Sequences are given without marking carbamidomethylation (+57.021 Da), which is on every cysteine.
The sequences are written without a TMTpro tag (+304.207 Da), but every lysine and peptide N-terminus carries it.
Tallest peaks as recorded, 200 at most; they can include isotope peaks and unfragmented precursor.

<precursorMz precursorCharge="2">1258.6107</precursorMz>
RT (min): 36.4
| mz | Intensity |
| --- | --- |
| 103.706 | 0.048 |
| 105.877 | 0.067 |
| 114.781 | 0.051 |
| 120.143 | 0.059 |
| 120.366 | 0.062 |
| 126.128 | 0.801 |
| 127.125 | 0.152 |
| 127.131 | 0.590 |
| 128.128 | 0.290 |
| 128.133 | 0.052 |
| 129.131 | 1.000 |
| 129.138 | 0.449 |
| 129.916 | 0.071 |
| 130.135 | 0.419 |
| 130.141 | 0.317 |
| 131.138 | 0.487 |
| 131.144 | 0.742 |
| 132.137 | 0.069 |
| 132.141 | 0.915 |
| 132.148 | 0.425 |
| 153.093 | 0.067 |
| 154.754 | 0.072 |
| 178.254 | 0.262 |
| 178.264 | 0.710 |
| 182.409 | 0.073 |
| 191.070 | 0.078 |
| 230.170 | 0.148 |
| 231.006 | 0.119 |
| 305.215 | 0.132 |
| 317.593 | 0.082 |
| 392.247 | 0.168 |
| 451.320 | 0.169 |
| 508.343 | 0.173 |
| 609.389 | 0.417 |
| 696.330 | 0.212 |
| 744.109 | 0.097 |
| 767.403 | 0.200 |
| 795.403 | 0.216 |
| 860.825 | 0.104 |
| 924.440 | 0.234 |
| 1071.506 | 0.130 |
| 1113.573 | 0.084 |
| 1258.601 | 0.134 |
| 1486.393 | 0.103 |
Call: SCSGVEFSTSGSSNTDTGK, probability 99%
Modifications: only the fixed ones
Calculated mass: 2515.1994 Da
Mass error: +3.0 ppm
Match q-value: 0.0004
Protein's organism: Mus musculus
Matched peaks: 126.128 (tag reporter), 127.125 (tag reporter), 127.131 (tag reporter), 128.128 (tag reporter), 128.133 (tag reporter), 129.131 (tag reporter), 129.138 (tag reporter), 130.135 (tag reporter), 130.141 (tag reporter), 131.138 (tag reporter), 131.144 (tag reporter), 132.137 (tag reporter), 132.141 (tag reporter), 132.148 (tag reporter), 305.215 (cleaved tag), 392.247 (b1), 451.320 (y1), 508.343 (y2), 609.389 (y3), 696.330 (b4), 767.403 (a5), 795.403 (b5), 924.440 (b6), 1071.506 (b7), 1113.573 (y8), 1258.601 (p 2+)

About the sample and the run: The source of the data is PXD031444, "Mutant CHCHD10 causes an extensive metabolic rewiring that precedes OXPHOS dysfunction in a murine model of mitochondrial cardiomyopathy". Sampled organism(s): Mus musculus. Experimental condition: material: heart. The peptides come from proteins digested with trypsin. Run on Orbitrap Fusion Lumos, fragmented with HCD.